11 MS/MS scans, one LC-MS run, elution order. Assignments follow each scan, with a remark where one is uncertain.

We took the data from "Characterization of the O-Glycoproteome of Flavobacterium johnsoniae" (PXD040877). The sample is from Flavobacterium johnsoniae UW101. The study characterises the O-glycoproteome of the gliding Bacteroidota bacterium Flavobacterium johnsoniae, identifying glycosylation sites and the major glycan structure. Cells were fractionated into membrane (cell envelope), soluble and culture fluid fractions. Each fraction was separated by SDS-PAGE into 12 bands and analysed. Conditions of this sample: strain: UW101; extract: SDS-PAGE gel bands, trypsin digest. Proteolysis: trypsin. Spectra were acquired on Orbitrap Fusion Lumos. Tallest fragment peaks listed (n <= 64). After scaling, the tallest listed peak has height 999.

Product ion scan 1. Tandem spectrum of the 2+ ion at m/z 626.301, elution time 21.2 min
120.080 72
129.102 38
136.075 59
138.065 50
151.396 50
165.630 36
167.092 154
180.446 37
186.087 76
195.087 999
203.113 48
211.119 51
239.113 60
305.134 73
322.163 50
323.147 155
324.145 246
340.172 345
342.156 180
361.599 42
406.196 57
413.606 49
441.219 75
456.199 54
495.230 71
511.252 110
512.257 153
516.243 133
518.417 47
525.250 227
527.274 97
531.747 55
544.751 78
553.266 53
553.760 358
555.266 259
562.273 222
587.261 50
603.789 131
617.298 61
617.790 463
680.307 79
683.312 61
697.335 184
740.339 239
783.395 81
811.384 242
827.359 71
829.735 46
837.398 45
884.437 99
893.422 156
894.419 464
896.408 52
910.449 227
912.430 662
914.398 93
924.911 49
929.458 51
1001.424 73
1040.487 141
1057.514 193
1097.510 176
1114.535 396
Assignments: nothing assigned
Match: unassigned

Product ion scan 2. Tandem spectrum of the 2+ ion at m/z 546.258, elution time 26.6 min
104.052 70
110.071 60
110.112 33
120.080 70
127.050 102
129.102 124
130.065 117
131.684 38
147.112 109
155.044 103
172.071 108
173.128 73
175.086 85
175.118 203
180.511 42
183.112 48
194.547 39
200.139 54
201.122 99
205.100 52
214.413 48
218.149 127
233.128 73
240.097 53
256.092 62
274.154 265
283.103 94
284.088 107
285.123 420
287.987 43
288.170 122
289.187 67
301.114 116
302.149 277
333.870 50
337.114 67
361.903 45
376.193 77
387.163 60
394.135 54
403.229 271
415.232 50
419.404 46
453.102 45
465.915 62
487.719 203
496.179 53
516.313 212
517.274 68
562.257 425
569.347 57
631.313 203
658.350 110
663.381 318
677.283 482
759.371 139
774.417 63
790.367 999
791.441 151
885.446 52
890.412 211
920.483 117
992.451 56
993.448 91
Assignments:
175.118 → y1 +R
376.193 → y3 +NS
562.257 → y5 +GE
677.283 → y6 +D
790.367 → y7 +L
302.149 → b2 +VW(+15.99)
415.232 → b3 +L
487.719 → y8-H2O++
274.154 → a2
283.103 → internal GEN-H2O
301.114 → internal GEN
Match: VW(+15.99)LDGENSR
ID confidence: leaning, 75%
Runners-up: other [doubtful, 25%]

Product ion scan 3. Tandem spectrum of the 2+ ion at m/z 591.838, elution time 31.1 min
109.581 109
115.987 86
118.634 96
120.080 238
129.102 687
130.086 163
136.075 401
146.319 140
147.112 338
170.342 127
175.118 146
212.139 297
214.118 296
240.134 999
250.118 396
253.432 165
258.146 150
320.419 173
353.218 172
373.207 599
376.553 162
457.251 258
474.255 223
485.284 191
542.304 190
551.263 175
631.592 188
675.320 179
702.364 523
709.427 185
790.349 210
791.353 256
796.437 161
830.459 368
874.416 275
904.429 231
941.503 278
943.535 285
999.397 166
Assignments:
147.112 → y1 +K
373.207 → y3 +PE
474.255 → y4 +T
702.364 → y6 +VE
830.459 → y7 +K
943.535 → y8 +I
240.134 → b2 +(+26.02)-VN
353.218 → b3 +I
709.427 → b6 +KVE
129.102 → y1-H2O
130.086 → y1-NH3
258.146 → y2-H2O
212.139 → a2
Match: (+26.02)-VNIKVETPEK
ID confidence: leaning, 65%
Runners-up: other [doubtful, 35%]

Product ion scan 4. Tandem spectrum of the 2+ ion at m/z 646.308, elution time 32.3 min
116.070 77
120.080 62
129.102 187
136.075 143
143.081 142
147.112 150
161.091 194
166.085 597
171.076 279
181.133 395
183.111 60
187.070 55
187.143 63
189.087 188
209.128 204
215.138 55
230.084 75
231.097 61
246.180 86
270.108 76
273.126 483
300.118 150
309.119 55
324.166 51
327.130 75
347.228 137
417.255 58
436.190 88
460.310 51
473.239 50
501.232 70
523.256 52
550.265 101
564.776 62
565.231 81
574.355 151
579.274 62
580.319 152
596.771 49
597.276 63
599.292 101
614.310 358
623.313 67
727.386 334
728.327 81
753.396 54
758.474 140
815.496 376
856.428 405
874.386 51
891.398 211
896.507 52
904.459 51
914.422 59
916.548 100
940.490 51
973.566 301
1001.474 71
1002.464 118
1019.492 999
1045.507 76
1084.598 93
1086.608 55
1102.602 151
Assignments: nothing assigned
Match: unidentified

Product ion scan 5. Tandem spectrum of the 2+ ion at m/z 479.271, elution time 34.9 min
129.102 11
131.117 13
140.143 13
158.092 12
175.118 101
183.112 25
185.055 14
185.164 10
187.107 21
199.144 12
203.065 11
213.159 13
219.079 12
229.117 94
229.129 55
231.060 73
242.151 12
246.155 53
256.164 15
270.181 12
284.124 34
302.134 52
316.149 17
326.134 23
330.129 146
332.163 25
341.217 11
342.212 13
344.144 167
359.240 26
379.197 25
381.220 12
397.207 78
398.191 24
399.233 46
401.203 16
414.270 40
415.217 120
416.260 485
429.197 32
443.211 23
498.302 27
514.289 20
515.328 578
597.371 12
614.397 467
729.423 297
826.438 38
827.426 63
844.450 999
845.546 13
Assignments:
175.118 → y1 +R
246.155 → y2 +A
359.240 → y3 +L
416.260 → y4 +G
515.328 → y5 +V
614.397 → y6 +V
729.423 → y7 +D
844.450 → y8 +N(+0.98)
229.117 → b2 +LN(+0.98)
344.144 → b3 +D
443.211 → b4 +V
158.092 → y1-NH3
229.129 → y2-NH3
342.212 → y3-NH3
399.233 → y4-NH3
498.302 → y5-NH3
597.371 → y6-NH3
826.438 → y8-H2O
827.426 → y8-NH3
326.134 → b3-H2O
316.149 → a3
415.217 → a4
199.144 → internal VV
203.065 → internal N(+0.98)D-CO
231.060 → internal N(+0.98)D
242.151 → internal GLA
256.164 → internal VVG
270.181 → internal VGL
330.129 → internal N(+0.98)DV
341.217 → internal VGLA
429.197 → internal N(+0.98)DVV
Match: LN(+0.98)DVVGLAR
ID confidence: confident, 99%

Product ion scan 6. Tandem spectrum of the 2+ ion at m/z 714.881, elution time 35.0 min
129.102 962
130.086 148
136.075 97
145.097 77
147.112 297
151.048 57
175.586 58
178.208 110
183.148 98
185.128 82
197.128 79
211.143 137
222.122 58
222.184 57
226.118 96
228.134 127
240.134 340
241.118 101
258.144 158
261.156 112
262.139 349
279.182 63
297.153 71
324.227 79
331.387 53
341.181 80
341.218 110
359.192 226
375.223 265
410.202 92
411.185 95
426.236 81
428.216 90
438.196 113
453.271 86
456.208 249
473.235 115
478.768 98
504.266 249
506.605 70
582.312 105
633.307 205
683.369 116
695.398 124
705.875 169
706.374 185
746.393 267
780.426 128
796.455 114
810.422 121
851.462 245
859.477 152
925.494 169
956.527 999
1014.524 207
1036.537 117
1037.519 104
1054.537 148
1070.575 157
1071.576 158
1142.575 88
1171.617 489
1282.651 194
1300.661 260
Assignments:
147.112 → y1 +K
262.139 → y2 +D
375.223 → y3 +L
504.266 → y4 +E
633.307 → y5 +E
746.393 → y6 +L
859.477 → y7 +I
956.527 → y8 +P
478.768 → y8++
1070.575 → y9 +N
1171.617 → y10 +T
1300.661 → y11 +E
258.144 → b2 +KE
359.192 → b3 +T
473.235 → b4 +N
683.369 → b6 +PI
796.455 → b7 +L
925.494 → b8 +E
1054.537 → b9 +E
1282.651 → b11 +LD
129.102 → y1-H2O
130.086 → y1-NH3
240.134 → b2-H2O
241.118 → b2-NH3
341.181 → b3-H2O
456.208 → b4-NH3
1036.537 → b9-H2O
1037.519 → b9-NH3
705.875 → parent-H2O++
706.374 → parent-NH3++
183.148 → internal PI-CO
211.143 → internal PI
324.227 → internal PIL
426.236 → internal TNPI
453.271 → internal PILE
582.312 → internal PILEE
695.398 → internal PILEEL
1071.576 → y9 isotope
Match: KETNPILEELDK
ID confidence: confident, 99%

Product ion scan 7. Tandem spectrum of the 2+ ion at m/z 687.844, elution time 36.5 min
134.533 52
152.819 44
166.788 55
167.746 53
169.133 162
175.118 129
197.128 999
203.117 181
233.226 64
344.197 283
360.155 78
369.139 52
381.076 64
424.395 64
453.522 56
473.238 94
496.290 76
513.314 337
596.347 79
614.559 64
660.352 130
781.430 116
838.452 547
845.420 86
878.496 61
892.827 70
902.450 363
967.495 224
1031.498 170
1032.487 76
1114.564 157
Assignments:
175.118 → y1 +R
513.314 → y4 +PLQ
660.352 → y5 +M(+15.99)
845.420 → y7 +GQ
902.450 → y8 +G
1031.498 → y9 +E
197.128 → b2 +(+26.02)-IG
344.197 → b3 +F
473.238 → b4 +E
496.290 → y4-NH3
596.347 → y5-CH4SO
781.430 → y7-CH4SO
838.452 → y8-CH4SO
967.495 → y9-CH4SO
1114.564 → y10-CH4SO
169.133 → a2
Match: (+26.02)-IGFEGGQM(+15.99)PLQR
ID confidence: fairly confident, 85%
Runners-up: other [doubtful, 15%]

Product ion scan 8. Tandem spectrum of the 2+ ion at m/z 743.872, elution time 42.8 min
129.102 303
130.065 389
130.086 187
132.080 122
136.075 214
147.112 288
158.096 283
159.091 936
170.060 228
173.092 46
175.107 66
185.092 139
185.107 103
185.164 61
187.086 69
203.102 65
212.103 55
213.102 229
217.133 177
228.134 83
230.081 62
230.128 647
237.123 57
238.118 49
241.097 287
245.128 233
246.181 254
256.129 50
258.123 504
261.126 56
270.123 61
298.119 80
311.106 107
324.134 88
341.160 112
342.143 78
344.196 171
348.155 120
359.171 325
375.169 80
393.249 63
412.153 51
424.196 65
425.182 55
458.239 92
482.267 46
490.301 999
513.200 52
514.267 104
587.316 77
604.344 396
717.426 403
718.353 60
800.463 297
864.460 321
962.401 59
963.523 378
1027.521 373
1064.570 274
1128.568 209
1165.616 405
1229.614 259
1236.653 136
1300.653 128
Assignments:
147.112 → y1 +K
246.181 → y2 +V
393.249 → y3 +F
490.301 → y4 +P
604.344 → y5 +N
717.426 → y6 +I
864.460 → y7 +M(+15.99)
1027.521 → y8 +Y
514.267 → y8++
1128.568 → y9 +T
1229.614 → y10 +T
1300.653 → y11 +A
258.123 → b2 +WA
359.171 → b3 +T
129.102 → y1-H2O
130.086 → y1-NH3
587.316 → y5-NH3
800.463 → y7-CH4SO
963.523 → y8-CH4SO
482.267 → y8-CH4SO++
1064.570 → y9-CH4SO
1165.616 → y10-CH4SO
1236.653 → y11-CH4SO
341.160 → b3-H2O
230.128 → a2
173.092 → internal AT
175.107 → internal TT-CO
185.092 → internal TT-H2O
203.102 → internal TT
212.103 → internal NP
217.133 → internal PF-CO
228.134 → internal IN
245.128 → internal PF
261.126 → internal M(+15.99)I
311.106 → internal YM(+15.99)
344.196 → internal PFV
375.169 → internal M(+15.99)IN
412.153 → internal TYM(+15.99)
458.239 → internal NPFV
513.200 → internal TTYM(+15.99)
136.075 → imm(Y)
159.091 → imm(W)
Match: WATTYM(+15.99)INPFVK
ID confidence: confident, 99%

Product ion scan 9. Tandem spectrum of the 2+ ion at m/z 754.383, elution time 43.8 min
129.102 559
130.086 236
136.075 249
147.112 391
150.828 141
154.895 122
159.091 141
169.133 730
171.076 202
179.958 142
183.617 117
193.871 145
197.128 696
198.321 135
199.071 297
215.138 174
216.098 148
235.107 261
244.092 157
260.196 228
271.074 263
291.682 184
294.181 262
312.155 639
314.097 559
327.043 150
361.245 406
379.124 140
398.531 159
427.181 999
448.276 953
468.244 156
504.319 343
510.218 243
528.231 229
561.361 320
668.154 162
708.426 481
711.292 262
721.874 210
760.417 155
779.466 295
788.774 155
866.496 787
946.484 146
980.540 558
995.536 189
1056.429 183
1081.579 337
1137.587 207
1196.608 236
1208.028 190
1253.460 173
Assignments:
147.112 → y1 +K
260.196 → y2 +L
361.245 → y3 +T
448.276 → y4 +S
561.361 → y5 +I
708.426 → y6 +F
779.466 → y7 +A
866.496 → y8 +S
980.540 → y9 +N
1081.579 → y10 +T
1196.608 → y11 +D
197.128 → b2 +(+26.02)-LG
312.155 → b3 +D
427.181 → b4 +D
528.231 → b5 +T
129.102 → y1-H2O
130.086 → y1-NH3
510.218 → b5-H2O
711.292 → b7-H2O
169.133 → a2
215.138 → internal TL
216.098 → internal TN
Match: (+26.02)-LGDDTNSAFISTLK
ID confidence: fairly confident, 90%

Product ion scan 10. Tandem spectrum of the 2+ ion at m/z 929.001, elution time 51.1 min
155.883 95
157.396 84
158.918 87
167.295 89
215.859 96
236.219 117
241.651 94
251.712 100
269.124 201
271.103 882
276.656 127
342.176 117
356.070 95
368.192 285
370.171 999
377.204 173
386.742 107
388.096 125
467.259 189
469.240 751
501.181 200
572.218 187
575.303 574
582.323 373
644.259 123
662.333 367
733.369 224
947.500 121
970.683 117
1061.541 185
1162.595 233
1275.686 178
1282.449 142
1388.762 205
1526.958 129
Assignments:
377.204 → y3 +TEK
575.303 → y5 +PT
662.333 → y6 +S
733.369 → y7 +A
947.500 → y9 +TL
1061.541 → y10 +N
1162.595 → y11 +T
1275.686 → y12 +L
1388.762 → y13 +L
271.103 → b3 +(+27.99)-GGQ
370.171 → b4 +V
469.240 → b5 +V
582.323 → b6 +L
342.176 → a4
Match: (+27.99)-GGQVVLLTNTLASPTTEK
ID confidence: fairly confident, 90%

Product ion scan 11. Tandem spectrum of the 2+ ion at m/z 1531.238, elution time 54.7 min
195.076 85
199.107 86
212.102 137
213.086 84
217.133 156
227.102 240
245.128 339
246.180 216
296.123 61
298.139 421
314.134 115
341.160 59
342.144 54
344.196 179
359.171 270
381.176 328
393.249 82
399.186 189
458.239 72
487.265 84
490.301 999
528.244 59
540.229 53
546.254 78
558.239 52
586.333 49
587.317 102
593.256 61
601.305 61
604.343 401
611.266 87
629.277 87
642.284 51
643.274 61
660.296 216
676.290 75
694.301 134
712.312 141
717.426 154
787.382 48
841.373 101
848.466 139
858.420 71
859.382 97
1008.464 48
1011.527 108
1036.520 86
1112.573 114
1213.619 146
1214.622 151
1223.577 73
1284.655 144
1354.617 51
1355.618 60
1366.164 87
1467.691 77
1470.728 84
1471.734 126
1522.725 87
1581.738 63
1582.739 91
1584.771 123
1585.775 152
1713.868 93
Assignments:
246.180 → y2 +VK
393.249 → y3 +F
490.301 → y4 +P
604.343 → y5 +N
717.426 → y6 +I
848.466 → y7 +M
1011.527 → y8 +Y
1112.573 → y9 +T
1213.619 → y10 +T
1284.655 → y11 +A
1470.728 → y12 +W
1584.771 → y13 +N
558.239 → b5
629.277 → b6 +A
587.317 → y5-NH3
213.086 → b2-H2O
314.134 → b3-H2O
540.229 → b5-H2O
611.266 → b6-H2O
712.312 → b7-H2O
859.382 → b8-H2O
1522.725 → parent-NH3++
199.107 → internal TP
212.102 → internal NP
217.133 → internal PF-CO
227.102 → internal PE
245.128 → internal PF
298.139 → internal PEA
344.196 → internal PFV
359.171 → internal FNP
399.186 → internal TPEA
458.239 → internal NPFV
487.265 → internal PNFK
546.254 → internal PEATF
601.305 → internal PNFKN
660.296 → internal PEATFN
787.382 → internal PNFKNW
1214.622 → y10 isotope
1471.734 → y12 isotope
1585.775 → y13 isotope
Match: (+42.01)-TSTPEATFNPNFKNWATTYMINPFVK
ID confidence: fairly confident, 85%
Runners-up: other [doubtful, 15%]